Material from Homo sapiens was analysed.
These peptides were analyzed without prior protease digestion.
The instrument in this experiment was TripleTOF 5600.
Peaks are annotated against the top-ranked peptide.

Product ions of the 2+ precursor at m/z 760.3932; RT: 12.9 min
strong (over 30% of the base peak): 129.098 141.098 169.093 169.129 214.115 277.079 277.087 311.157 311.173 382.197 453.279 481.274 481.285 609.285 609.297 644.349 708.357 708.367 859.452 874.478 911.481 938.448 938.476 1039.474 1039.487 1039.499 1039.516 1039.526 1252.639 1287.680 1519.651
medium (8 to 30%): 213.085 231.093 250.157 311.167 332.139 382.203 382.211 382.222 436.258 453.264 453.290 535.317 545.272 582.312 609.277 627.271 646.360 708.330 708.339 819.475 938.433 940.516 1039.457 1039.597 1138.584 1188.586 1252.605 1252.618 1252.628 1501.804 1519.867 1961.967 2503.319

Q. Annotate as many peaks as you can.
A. y5 (609.297), y6 (708.357), y8 (938.448), y9 (1039.499), y10 (1138.584), y11 (1252.605), b2 (169.093), b4 (382.211), b5 (481.274), b6 (582.312), b9 (911.481), b10 (1039.597), y2-CH4SO (231.093), y2-H2O (277.087), y12-CH4SO (1287.680), b3-H2O (250.157), a2 (141.098), a5 (453.279), PVN internal (311.173), TTE internal (332.139)

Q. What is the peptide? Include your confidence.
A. APVNVTTEVKSVEM[Oxidation]
Confidence: 99%